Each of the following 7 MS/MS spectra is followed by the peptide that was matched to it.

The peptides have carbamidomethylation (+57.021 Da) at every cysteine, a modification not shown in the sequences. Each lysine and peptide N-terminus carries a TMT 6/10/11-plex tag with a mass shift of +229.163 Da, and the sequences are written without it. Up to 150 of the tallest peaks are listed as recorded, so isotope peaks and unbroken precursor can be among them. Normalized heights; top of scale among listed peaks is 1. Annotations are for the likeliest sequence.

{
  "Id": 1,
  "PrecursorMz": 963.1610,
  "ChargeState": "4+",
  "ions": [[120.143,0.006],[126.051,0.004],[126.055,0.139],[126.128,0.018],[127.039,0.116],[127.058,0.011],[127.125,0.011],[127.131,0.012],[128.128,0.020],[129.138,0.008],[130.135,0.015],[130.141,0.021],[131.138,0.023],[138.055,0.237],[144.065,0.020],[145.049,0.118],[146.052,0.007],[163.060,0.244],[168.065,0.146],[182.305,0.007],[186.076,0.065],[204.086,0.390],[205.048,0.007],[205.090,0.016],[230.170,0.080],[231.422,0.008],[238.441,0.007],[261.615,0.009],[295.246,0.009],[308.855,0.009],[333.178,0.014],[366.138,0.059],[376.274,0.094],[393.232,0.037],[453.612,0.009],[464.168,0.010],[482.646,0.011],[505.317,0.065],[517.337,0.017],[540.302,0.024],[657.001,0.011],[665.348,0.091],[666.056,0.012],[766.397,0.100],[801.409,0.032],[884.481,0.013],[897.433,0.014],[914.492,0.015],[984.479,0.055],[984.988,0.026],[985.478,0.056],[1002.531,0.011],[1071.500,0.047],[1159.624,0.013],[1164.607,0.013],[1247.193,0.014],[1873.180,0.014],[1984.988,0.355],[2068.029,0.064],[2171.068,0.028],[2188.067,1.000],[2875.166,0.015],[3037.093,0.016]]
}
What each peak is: [(376.27, "y1"), (505.32, "y2"), (665.35, "y3"), (333.18, "y3^2+"), (766.40, "y4"), (897.43, "y5"), (984.48, "y6"), (1071.50, "y7"), (393.23, "b1"), (540.30, "b2"), (801.41, "b4"), (914.49, "b5"), (138.06, "ox HexNAc fragment"), (144.07, "ox HexNAc fragment"), (168.07, "ox HexNAc-2H2O"), (186.08, "ox HexNAc-H2O"), (204.09, "ox HexNAc"), (366.14, "ox HexHexNAc"), (1984.99, "Y0"), (2188.07, "Y1"), (230.17, "intact tag"), (126.13, "reporter ion"), (127.13, "reporter ion"), (127.13, "reporter ion"), (128.13, "reporter ion"), (129.14, "reporter ion"), (130.14, "reporter ion"), (130.14, "reporter ion"), (131.14, "reporter ion"), (205.09, "ox HexNAc isotope"), (985.48, "y6 isotope")]
Call: YFFN[+1864.6342]LSSMTCEK
P(correct): 0.90
Not ruled out: none found
Molecular formula: C154[13C]8H255N19[15N]2O80S2; Error: -0.8 ppm; Backbone bonds with an ion: 10 of 11; Neutral mass: 3848.615 Da

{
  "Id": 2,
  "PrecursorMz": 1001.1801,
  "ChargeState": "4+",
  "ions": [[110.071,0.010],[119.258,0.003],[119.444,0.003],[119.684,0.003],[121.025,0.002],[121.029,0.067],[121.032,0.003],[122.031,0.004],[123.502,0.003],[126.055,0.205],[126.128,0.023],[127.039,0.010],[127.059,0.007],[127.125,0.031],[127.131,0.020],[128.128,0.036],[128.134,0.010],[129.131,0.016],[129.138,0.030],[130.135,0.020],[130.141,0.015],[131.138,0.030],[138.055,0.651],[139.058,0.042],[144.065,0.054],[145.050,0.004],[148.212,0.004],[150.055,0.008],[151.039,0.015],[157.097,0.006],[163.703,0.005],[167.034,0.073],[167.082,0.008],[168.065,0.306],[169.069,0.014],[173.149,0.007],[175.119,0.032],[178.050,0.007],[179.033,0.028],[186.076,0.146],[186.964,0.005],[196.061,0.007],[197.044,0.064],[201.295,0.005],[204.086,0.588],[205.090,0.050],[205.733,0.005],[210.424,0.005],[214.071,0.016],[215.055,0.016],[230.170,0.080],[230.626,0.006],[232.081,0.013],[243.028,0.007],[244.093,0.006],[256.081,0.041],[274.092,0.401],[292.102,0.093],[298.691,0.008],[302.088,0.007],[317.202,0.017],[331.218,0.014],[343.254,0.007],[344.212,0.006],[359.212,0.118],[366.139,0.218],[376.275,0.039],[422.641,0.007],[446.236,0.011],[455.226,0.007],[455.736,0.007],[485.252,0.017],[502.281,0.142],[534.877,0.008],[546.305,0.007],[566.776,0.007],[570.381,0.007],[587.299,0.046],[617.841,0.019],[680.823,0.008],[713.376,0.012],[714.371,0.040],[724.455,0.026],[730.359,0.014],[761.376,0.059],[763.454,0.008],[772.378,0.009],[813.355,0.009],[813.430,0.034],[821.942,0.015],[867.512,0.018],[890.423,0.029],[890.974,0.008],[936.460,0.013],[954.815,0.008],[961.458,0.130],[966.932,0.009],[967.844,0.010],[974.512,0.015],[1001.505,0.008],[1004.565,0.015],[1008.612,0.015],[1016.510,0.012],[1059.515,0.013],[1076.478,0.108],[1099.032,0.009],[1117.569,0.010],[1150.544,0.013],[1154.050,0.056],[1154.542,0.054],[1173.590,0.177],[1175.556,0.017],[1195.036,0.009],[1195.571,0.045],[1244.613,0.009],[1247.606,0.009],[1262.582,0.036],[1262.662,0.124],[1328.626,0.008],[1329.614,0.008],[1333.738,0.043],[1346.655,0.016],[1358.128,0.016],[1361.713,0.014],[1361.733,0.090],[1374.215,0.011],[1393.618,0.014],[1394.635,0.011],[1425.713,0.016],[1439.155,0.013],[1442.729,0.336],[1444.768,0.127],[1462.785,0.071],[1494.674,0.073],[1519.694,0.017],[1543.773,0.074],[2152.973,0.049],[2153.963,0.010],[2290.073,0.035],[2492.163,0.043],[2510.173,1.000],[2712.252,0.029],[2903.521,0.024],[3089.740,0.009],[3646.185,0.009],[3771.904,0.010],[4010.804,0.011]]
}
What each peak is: [(175.12, "y1"), (502.28, "y4"), (761.38, "y6"), (890.42, "y7"), (961.46, "y8"), (1076.48, "y9"), (1175.56, "y10"), (1262.58, "y11"), (1393.62, "y12"), (1494.67, "y13"), (359.21, "b1"), (714.37, "b5"), (813.43, "b6"), (1346.66, "b11"), (485.25, "y4-NH3"), (331.22, "a1"), (138.06, "ox HexNAc fragment"), (144.07, "ox HexNAc fragment"), (168.07, "ox HexNAc-2H2O"), (186.08, "ox HexNAc-H2O"), (204.09, "ox HexNAc"), (274.09, "ox NeuAc-H2O"), (292.10, "ox NeuAc"), (366.14, "ox HexHexNAc"), (1154.05, "Y0^2+"), (2510.17, "Y1"), (455.23, "int. PGSNV"), (230.17, "intact tag"), (126.13, "reporter ion"), (127.13, "reporter ion"), (127.13, "reporter ion"), (128.13, "reporter ion"), (128.13, "reporter ion"), (129.13, "reporter ion"), (129.14, "reporter ion"), (130.14, "reporter ion"), (130.14, "reporter ion"), (131.14, "reporter ion"), (139.06, "ox HexNAc fragment isotope"), (169.07, "ox HexNAc-2H2O isotope"), (205.09, "ox HexNAc isotope"), (1154.54, "Y0^2+ isotope")]
Call: EPGSNVTMSVDAECVPMVR with an N-glycan of about 1695 Da, composition not settled
P(correct): 0.90
Not ruled out: none found
Neutral mass: 4000.691 Da

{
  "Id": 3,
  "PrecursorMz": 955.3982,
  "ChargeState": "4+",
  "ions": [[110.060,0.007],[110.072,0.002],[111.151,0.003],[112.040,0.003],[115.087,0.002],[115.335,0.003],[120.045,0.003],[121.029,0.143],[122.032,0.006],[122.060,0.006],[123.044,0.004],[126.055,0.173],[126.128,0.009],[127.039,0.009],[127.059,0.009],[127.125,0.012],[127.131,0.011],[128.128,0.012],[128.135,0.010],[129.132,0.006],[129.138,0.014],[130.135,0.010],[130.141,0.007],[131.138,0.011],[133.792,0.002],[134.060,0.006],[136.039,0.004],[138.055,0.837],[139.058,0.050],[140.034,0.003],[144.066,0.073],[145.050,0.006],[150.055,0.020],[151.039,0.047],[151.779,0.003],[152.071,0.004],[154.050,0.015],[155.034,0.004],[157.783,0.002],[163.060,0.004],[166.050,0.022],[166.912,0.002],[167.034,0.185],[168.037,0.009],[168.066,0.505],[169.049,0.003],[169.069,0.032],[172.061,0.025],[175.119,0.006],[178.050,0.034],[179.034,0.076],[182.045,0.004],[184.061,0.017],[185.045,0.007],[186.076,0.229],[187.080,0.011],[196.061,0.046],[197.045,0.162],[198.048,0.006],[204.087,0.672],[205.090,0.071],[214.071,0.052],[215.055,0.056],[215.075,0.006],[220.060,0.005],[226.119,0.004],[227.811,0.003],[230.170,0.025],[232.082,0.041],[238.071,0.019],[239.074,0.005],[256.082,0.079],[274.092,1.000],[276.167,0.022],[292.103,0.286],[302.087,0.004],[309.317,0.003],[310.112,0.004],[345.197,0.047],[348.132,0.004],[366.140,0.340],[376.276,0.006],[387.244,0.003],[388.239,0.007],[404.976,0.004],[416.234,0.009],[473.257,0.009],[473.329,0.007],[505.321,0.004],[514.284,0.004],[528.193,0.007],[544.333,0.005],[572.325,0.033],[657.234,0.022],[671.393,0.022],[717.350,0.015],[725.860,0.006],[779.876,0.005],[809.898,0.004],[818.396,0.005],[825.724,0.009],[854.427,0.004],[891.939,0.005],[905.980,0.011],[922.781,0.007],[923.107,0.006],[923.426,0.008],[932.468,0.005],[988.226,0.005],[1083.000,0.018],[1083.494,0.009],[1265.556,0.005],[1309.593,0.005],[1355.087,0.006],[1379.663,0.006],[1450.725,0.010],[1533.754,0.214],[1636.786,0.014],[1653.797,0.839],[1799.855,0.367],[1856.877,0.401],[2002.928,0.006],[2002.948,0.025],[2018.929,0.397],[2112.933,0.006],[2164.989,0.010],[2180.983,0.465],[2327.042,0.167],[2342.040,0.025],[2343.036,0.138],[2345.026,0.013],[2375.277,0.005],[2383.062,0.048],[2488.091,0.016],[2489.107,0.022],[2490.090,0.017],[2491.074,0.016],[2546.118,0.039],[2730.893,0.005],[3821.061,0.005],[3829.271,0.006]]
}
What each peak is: [(276.17, "y2"), (345.20, "b1"), (572.33, "b4"), (671.39, "b5"), (544.33, "a4"), (138.06, "ox HexNAc fragment"), (144.07, "ox HexNAc fragment"), (168.07, "ox HexNAc-2H2O"), (186.08, "ox HexNAc-H2O"), (204.09, "ox HexNAc"), (274.09, "ox NeuAc-H2O"), (292.10, "ox NeuAc"), (366.14, "ox HexHexNAc"), (657.23, "ox HexHexNAcNeuAc"), (1450.73, "Y0"), (1653.80, "Y1"), (1799.86, "Y1+Fuc"), (1856.88, "Y2"), (2002.95, "Y2+Fuc"), (2018.93, "Y3"), (2180.98, "Y4"), (2343.04, "Y5"), (230.17, "intact tag"), (126.13, "reporter ion"), (127.13, "reporter ion"), (127.13, "reporter ion"), (128.13, "reporter ion"), (128.14, "reporter ion"), (129.13, "reporter ion"), (129.14, "reporter ion"), (130.14, "reporter ion"), (130.14, "reporter ion"), (131.14, "reporter ion"), (139.06, "ox HexNAc fragment isotope"), (169.07, "ox HexNAc-2H2O isotope"), (187.08, "ox HexNAc-H2O isotope"), (205.09, "ox HexNAc isotope")]
Call: DAGVVCTNETR with an N-glycan of about 2368 Da, composition not settled
P(correct): 0.90
Not ruled out: none found
Neutral mass: 3817.564 Da

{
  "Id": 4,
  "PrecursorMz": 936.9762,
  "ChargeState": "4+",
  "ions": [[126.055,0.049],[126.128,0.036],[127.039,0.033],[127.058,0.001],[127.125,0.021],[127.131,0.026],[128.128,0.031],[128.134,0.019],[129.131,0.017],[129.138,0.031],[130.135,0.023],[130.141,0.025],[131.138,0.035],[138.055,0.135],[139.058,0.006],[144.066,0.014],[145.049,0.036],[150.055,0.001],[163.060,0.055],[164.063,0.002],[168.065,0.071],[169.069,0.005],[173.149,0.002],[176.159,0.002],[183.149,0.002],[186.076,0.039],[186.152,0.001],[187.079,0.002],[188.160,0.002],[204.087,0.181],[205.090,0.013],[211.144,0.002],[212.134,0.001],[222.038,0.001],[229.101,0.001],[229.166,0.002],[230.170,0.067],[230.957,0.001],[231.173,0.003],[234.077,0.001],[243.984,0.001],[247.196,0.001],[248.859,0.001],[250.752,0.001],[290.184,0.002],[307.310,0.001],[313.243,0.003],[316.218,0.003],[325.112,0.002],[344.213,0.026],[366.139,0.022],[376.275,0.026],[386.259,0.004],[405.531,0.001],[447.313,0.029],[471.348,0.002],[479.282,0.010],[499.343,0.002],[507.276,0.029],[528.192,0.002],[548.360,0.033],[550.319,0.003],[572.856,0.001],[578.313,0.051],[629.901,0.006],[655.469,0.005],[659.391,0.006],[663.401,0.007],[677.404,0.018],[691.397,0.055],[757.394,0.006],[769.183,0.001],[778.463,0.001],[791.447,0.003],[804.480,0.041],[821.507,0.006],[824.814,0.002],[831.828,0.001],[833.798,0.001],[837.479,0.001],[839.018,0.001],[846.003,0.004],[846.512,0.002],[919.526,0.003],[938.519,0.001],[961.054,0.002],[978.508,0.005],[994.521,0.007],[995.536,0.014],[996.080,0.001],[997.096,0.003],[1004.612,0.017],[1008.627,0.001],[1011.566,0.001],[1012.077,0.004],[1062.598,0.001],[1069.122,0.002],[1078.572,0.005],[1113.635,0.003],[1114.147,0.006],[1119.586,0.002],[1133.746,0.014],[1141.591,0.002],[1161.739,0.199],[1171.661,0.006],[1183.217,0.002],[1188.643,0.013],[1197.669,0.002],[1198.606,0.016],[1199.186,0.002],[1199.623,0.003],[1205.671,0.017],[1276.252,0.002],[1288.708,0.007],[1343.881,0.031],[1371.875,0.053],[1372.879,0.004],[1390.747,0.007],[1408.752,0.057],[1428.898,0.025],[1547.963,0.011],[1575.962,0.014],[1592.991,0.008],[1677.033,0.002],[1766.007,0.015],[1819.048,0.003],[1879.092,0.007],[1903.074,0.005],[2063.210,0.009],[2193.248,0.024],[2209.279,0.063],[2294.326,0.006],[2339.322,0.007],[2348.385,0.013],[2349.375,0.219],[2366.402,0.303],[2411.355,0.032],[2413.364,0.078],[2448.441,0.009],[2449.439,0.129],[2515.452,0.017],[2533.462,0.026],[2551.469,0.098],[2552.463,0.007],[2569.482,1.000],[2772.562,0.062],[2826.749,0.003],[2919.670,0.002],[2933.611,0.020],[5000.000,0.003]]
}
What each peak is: [(376.28, "y1"), (447.31, "y2"), (548.36, "y3"), (677.40, "y4"), (995.54, "y7"), (1205.67, "y9"), (344.21, "b1"), (507.28, "b2"), (578.31, "b3"), (691.40, "b4"), (804.48, "b5"), (1161.74, "b6"), (1371.88, "b8"), (1428.90, "b9"), (1575.96, "b10"), (659.39, "y4-H2O"), (1188.64, "y9-NH3"), (479.28, "a2"), (663.40, "a4"), (1133.75, "a6"), (1343.88, "a8"), (1547.96, "a10"), (138.06, "ox HexNAc fragment"), (144.07, "ox HexNAc fragment"), (168.07, "ox HexNAc-2H2O"), (186.08, "ox HexNAc-H2O"), (204.09, "ox HexNAc"), (366.14, "ox HexHexNAc"), (2366.40, "Y0"), (2569.48, "Y1"), (2772.56, "Y2"), (183.15, "int. PI-CO"), (211.14, "int. PI"), (471.35, "int. IK"), (655.47, "int. AIIK"), (230.17, "intact tag"), (126.13, "reporter ion"), (127.13, "reporter ion"), (127.13, "reporter ion"), (128.13, "reporter ion"), (128.13, "reporter ion"), (129.13, "reporter ion"), (129.14, "reporter ion"), (130.14, "reporter ion"), (130.14, "reporter ion"), (131.14, "reporter ion"), (139.06, "ox HexNAc fragment isotope"), (169.07, "ox HexNAc-2H2O isotope"), (187.08, "ox HexNAc-H2O isotope"), (205.09, "ox HexNAc isotope"), (231.17, "intact tag isotope"), (1372.88, "b8 isotope")]
Call: NYAIIKPIGFN[+1378.4757]ETAK
P(correct): 0.90
Not ruled out: none found
Molecular formula: C154[13C]12H269N24[15N]3O68; Error: +0.6 ppm; Backbone bonds with an ion: 13 of 14; Neutral mass: 3743.876 Da

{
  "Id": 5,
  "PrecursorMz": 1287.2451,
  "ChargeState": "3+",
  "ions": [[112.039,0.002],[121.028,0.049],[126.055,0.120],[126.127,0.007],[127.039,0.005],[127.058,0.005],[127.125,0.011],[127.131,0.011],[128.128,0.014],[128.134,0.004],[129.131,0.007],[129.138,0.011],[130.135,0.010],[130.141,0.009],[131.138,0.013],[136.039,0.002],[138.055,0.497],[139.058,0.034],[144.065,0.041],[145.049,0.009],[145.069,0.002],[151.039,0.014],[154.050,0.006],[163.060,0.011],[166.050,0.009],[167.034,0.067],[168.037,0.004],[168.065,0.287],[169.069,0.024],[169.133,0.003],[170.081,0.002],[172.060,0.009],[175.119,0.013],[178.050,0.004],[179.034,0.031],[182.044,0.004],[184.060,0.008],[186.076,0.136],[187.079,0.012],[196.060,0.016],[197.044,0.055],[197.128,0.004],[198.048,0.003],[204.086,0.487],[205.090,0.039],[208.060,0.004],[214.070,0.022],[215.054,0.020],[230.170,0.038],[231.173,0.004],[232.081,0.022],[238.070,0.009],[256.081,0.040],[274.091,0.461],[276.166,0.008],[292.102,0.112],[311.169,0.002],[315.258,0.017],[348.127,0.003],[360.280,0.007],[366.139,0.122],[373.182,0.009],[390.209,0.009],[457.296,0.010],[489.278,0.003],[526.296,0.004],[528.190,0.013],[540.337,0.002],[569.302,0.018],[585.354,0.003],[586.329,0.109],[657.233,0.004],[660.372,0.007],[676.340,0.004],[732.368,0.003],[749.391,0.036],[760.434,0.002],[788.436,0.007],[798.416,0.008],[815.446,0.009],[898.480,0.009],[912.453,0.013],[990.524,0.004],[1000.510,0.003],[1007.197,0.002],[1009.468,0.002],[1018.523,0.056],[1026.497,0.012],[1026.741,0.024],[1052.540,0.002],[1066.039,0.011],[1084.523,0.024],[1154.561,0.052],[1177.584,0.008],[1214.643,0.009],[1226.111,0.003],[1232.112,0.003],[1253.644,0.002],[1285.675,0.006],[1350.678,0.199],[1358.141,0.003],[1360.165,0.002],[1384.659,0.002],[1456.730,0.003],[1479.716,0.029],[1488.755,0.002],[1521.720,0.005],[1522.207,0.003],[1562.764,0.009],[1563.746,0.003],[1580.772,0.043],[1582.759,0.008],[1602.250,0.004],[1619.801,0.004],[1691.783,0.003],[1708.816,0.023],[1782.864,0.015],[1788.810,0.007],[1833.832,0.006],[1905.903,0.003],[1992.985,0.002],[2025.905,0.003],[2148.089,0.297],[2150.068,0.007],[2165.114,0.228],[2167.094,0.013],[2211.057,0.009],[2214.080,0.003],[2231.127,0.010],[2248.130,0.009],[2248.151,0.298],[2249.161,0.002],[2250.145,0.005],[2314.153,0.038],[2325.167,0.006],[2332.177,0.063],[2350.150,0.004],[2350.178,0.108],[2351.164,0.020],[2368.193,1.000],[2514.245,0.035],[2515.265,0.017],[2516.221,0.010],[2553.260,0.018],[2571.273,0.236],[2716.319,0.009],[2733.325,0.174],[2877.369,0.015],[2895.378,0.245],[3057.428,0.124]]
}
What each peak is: [(175.12, "y1"), (586.33, "y5"), (749.39, "y6"), (912.45, "y7"), (1026.50, "y8"), (1154.56, "y10"), (1350.68, "y12"), (1479.72, "y13"), (1580.77, "y14"), (1708.82, "y15"), (457.30, "b2"), (569.30, "y5-NH3"), (315.26, "a1"), (138.06, "ox HexNAc fragment"), (144.07, "ox HexNAc fragment"), (168.07, "ox HexNAc-2H2O"), (186.08, "ox HexNAc-H2O"), (204.09, "ox HexNAc"), (274.09, "ox NeuAc-H2O"), (292.10, "ox NeuAc"), (366.14, "ox HexHexNAc"), (528.19, "ox Hex2HexNAc"), (2165.11, "Y0"), (2368.19, "Y1"), (2514.25, "Y1+Fuc"), (2571.27, "Y2"), (2733.33, "Y3"), (2895.38, "Y4"), (3057.43, "Y5"), (169.13, "int. PV-CO"), (197.13, "int. PV"), (311.17, "int. PVN"), (230.17, "intact tag"), (126.13, "reporter ion"), (127.13, "reporter ion"), (127.13, "reporter ion"), (128.13, "reporter ion"), (128.13, "reporter ion"), (129.13, "reporter ion"), (129.14, "reporter ion"), (130.14, "reporter ion"), (130.14, "reporter ion"), (131.14, "reporter ion"), (139.06, "ox HexNAc fragment isotope"), (145.07, "ox HexNAc fragment isotope"), (169.07, "ox HexNAc-2H2O isotope"), (187.08, "ox HexNAc-H2O isotope"), (205.09, "ox HexNAc isotope"), (231.17, "intact tag isotope"), (2515.27, "Y1+Fuc isotope")]
Call: LN[+1694.6027]QTEPVAGNYYPVNTR
P(correct): 0.90
Not ruled out: none found
Molecular formula: C158[13C]4H256N29[15N]O77; Error: -0.2 ppm; Backbone bonds with an ion: 10 of 16; Neutral mass: 3858.713 Da

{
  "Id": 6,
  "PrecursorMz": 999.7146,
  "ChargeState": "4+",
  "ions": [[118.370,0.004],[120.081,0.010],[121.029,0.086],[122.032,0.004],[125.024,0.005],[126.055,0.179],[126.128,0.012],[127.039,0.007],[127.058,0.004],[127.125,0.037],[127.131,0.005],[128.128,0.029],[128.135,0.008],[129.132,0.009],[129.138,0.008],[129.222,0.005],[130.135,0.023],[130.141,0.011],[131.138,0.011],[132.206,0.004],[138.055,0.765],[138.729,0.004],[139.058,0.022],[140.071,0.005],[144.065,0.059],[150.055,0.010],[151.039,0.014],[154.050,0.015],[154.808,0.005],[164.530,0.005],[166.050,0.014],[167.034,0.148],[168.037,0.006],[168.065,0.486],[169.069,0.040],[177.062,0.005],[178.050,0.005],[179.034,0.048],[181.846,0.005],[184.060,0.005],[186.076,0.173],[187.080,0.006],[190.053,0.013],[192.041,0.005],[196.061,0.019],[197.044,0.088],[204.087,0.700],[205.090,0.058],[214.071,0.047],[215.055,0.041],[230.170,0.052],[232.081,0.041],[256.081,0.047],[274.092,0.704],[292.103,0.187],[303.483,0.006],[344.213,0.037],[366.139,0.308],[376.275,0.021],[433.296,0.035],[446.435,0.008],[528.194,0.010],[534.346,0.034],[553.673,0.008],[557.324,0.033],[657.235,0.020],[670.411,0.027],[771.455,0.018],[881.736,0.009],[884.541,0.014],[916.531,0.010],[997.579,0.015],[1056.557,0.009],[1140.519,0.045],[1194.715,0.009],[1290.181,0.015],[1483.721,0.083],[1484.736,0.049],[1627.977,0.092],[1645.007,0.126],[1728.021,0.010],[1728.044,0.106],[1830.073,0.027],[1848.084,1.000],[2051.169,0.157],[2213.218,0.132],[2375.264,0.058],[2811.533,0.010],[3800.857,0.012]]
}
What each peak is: [(376.28, "y1"), (433.30, "y2"), (534.35, "y3"), (344.21, "b1"), (557.32, "b3"), (670.41, "b4"), (771.46, "b5"), (884.54, "b6"), (138.06, "ox HexNAc fragment"), (144.07, "ox HexNAc fragment"), (168.07, "ox HexNAc-2H2O"), (186.08, "ox HexNAc-H2O"), (204.09, "ox HexNAc"), (274.09, "ox NeuAc-H2O"), (292.10, "ox NeuAc"), (366.14, "ox HexHexNAc"), (528.19, "ox Hex2HexNAc"), (657.24, "ox HexHexNAcNeuAc"), (997.58, "Y1+Fuc^2+"), (1645.01, "Y0"), (1848.08, "Y1"), (2051.17, "Y2"), (2213.22, "Y3"), (2375.26, "Y4"), (230.17, "intact tag"), (126.13, "reporter ion"), (127.13, "reporter ion"), (127.13, "reporter ion"), (128.13, "reporter ion"), (128.14, "reporter ion"), (129.13, "reporter ion"), (129.14, "reporter ion"), (130.14, "reporter ion"), (130.14, "reporter ion"), (131.14, "reporter ion"), (139.06, "ox HexNAc fragment isotope"), (169.07, "ox HexNAc-2H2O isotope"), (187.08, "ox HexNAc-H2O isotope"), (205.09, "ox HexNAc isotope")]
Call: NNVITLN[+2350.8304]ITGK
P(correct): 0.90
Not ruled out: none found
Molecular formula: C157[13C]8H277N23[15N]2O86; Error: +0.3 ppm; Backbone bonds with an ion: 8 of 10; Neutral mass: 3994.829 Da

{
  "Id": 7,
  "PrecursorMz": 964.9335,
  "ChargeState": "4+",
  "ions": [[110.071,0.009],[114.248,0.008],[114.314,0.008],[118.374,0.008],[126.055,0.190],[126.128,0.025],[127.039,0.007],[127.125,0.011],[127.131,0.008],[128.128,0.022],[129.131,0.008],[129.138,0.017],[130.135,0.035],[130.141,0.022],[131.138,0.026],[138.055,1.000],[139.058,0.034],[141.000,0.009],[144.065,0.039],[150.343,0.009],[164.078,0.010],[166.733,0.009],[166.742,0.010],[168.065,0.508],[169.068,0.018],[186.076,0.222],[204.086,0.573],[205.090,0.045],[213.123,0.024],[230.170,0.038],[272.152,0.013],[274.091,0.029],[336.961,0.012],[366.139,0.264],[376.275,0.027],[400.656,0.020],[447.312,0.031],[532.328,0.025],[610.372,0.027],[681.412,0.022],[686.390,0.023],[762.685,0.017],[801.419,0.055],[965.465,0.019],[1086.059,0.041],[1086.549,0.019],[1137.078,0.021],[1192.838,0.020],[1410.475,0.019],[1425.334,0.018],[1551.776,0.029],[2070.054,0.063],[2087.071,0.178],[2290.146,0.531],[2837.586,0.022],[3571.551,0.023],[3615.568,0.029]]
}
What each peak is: [(376.28, "y1"), (447.31, "y2"), (610.37, "y3"), (681.41, "y4"), (686.39, "b4"), (801.42, "b5"), (138.06, "ox HexNAc fragment"), (144.07, "ox HexNAc fragment"), (168.07, "ox HexNAc-2H2O"), (186.08, "ox HexNAc-H2O"), (204.09, "ox HexNAc"), (366.14, "ox HexHexNAc"), (2087.07, "Y0"), (2290.15, "Y1"), (230.17, "intact tag"), (126.13, "reporter ion"), (127.13, "reporter ion"), (127.13, "reporter ion"), (128.13, "reporter ion"), (129.13, "reporter ion"), (129.14, "reporter ion"), (130.14, "reporter ion"), (130.14, "reporter ion"), (131.14, "reporter ion"), (139.06, "ox HexNAc fragment isotope"), (169.07, "ox HexNAc-2H2O isotope"), (205.09, "ox HexNAc isotope")]
Call: VDLEDFENNTAYAK with an N-glycan of about 1769 Da, composition not settled, taking the precursor as the M+1 isotope peak
P(correct): 0.90
Not ruled out: none found
Neutral mass: 3855.705 Da

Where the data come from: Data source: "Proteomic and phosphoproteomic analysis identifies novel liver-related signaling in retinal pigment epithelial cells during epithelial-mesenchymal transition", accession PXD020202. Biological source: Homo sapiens. The enzyme used for digestion was trypsin. Instrument | Q Exactive. The software merged each recognised isotope cluster into one peak at charge 1.